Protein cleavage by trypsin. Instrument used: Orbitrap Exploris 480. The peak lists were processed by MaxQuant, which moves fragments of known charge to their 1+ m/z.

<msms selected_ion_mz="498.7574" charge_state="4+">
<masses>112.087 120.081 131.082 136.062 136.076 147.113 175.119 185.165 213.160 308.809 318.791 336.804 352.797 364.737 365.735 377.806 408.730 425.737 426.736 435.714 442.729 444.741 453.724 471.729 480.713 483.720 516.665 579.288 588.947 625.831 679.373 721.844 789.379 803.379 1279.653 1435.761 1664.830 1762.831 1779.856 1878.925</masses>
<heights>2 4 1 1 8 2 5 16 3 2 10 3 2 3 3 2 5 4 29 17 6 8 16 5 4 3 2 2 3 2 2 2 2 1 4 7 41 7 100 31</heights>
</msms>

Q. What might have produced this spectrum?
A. LVN[Deamidated]GGDRC[Carbamidomethyl]QGRVEVLYR
P(correct): 90%

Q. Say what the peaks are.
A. {"175.119": "y1", "679.373": "y5", "1279.653": "y10", "1435.761": "y11", "1664.830": "y14", "1779.856": "y15", "1878.925": "y16", "213.160": "b2", "721.844": "b13 2+", "1762.831": "y15-NH3", "185.165": "a2", "112.087": "R-NH3 immonium", "136.076": "Y immonium"}

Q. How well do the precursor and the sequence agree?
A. -0.1 ppm, based on a calculated m/z of 498.7574.

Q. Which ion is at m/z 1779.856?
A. m/z 1779.856 = y15; the last 15 residues (NGGDRCQGRVEVLYR), charge 1+.